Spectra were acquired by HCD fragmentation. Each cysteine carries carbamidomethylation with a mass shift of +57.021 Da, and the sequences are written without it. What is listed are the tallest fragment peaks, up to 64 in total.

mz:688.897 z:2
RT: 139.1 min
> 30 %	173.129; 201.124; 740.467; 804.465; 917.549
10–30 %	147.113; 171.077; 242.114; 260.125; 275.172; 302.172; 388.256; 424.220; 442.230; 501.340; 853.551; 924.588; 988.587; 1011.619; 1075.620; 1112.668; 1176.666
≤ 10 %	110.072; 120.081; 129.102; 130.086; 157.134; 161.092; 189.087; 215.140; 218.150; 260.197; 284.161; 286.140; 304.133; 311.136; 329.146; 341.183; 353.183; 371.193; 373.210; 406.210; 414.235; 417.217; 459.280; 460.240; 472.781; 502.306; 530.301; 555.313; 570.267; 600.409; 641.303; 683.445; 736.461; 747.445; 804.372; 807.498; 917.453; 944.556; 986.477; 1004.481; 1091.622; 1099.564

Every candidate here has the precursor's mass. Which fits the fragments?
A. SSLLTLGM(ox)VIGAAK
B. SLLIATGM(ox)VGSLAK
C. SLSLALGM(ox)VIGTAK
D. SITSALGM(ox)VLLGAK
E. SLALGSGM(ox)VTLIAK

Choose D, SITSALGM(ox)VLLGAK. b and y ion matches: 2 for A, 4 for B, 4 for C, 16 for D and 4 for E.

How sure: 99%
Fragment ions:
mz,ion
129.102,y1-H2O
130.086,y1-NH3
147.113,y1
161.092,internal TS-CO
171.077,internal TS-H2O
173.129,a2
189.087,internal TS
201.124,b2
215.140,internal IT
218.150,y2
242.114,internal TSA-H2O
260.125,internal TSA
275.172,y3
284.161,b3-H2O
302.172,b3
304.133,internal GM(ox)V
371.193,b4-H2O
373.210,internal ITSA
388.256,y4
417.217,internal LGM(ox)V
442.230,b5-H2O
459.280,y9²⁺
460.240,b5
501.340,y5
555.313,b6-H2O
600.409,y6
683.445,y7-CH4SO
740.467,y8-CH4SO
747.445,y7
804.465,y8
853.551,y9-CH4SO
917.549,y9
924.588,y10-CH4SO
988.587,y10
1011.619,y11-CH4SO
1075.620,y11
1112.668,y12-CH4SO
1176.666,y12